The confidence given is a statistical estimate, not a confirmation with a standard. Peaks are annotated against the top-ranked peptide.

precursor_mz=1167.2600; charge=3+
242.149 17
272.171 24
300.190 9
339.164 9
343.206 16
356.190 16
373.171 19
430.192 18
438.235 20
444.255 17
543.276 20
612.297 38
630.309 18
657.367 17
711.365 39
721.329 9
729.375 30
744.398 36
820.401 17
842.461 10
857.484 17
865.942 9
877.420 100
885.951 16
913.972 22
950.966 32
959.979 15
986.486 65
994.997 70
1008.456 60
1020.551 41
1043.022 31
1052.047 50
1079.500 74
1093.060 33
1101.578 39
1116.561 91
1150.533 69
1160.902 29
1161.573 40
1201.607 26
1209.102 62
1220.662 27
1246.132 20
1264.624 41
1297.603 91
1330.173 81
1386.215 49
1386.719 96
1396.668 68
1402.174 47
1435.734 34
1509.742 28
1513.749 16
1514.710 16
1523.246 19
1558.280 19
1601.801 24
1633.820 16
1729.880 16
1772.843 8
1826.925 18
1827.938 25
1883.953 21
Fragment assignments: 1386.719 y(25)²⁺ isotope; 1116.561 y(20)²⁺; 1209.102 y(22)²⁺; 1386.215 y(25)²⁺; 1264.624 y(23)-NH3²⁺; 1020.551 y(9); 711.365 b(8)-H2O; 612.297 b(7)-H2O; 744.398 y(7); 1435.734 y(26)²⁺; 729.375 b(8); 1220.662 y(11); 1827.938 y(16) isotope; 272.171 y(2); 913.972 y(16)²⁺; 1883.953 y(17); 373.171 internal-LSGD; 630.309 b(7); 1826.925 y(16); 444.255 y(4); 857.484 y(8); 657.367 y(6); 1729.880 y(15); 343.206 y(3); 885.951 b(18)²⁺; 842.461 b(9); 300.190 b(3)
Leading candidate: SVLSGDAVILQGQPHNGPPPEWTVYLSNVTAPR 90%
Mods: none; Formula: C157H243N43O48; Theoretical neutral mass: 3498.7896 Da; Precursor mass error: -9.0 ppm; Intensity explained: 39%; Bond coverage: 17 of 32; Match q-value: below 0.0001; Protein: Staphylococcal nuclease domain-containing protein 1 (tsn-1, Q19328); Precursor neutral mass: 3498.758 Da

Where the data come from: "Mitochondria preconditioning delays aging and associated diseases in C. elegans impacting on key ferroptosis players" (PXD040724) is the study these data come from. Source organism: Caenorhabditis elegans. About 4000 worms per sample lysed with a TissueLyser II, in-solution tryptic digestion, micro-SPE clean-up, LC-MS/MS on a Q Exactive. Conditions of this sample: material: whole worms; extract: tryptic digest of worm lysate. Digestion was done with trypsin. MS instrument: Q Exactive.